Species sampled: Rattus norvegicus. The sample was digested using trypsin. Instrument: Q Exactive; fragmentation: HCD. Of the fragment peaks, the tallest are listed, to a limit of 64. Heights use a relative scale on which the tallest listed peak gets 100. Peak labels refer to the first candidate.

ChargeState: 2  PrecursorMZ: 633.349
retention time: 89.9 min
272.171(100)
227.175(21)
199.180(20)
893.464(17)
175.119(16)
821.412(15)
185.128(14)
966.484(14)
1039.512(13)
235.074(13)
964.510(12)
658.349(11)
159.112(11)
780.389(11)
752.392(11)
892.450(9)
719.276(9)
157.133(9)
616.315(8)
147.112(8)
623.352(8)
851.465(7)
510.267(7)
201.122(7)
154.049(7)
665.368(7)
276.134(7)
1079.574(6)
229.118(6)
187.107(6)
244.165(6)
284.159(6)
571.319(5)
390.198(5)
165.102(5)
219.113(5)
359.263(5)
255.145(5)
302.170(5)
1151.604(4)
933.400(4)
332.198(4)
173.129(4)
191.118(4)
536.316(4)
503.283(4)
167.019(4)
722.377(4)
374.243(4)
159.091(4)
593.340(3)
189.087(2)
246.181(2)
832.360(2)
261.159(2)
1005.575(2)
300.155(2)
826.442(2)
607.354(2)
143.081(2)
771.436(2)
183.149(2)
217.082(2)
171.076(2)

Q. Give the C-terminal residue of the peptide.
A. R, arginine.

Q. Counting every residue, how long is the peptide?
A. The peptide is 11 residues long.

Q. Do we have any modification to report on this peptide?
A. No, none.

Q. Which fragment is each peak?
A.
- AI-CO internal, 157.133
- y1, 175.119
- AI internal, 185.128
- FA-CO internal, 191.118
- a2, 199.180
- ID-CO internal, 201.122
- FA internal, 219.113
- b2, 227.175
- ID internal, 229.118
- y2-NH3, 255.145
- LF internal, 261.159
- y2, 272.171
- AID internal, 300.155
- LFA internal, 332.198
- b3, 374.243
- y5, 571.319
- y6, 658.349
- y7, 821.412
- y8, 892.450
- y9, 1039.512

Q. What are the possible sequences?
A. LLFAYSAIDPR
Conf.: almost certain
Alternative assignments: nothing close

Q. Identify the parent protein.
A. RNA uridylyltransferase (Tut7, A0A8I6GE00), residues 1137 to 1147 (shared; other genes: 1).

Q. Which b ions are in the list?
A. b2 and b3.

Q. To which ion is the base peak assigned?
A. The identity of the m/z 272.171 peak is y2: the last 2 residues (PR), charge 1+.

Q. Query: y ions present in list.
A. y1, y2, y5, y6, y7, y8 and y9.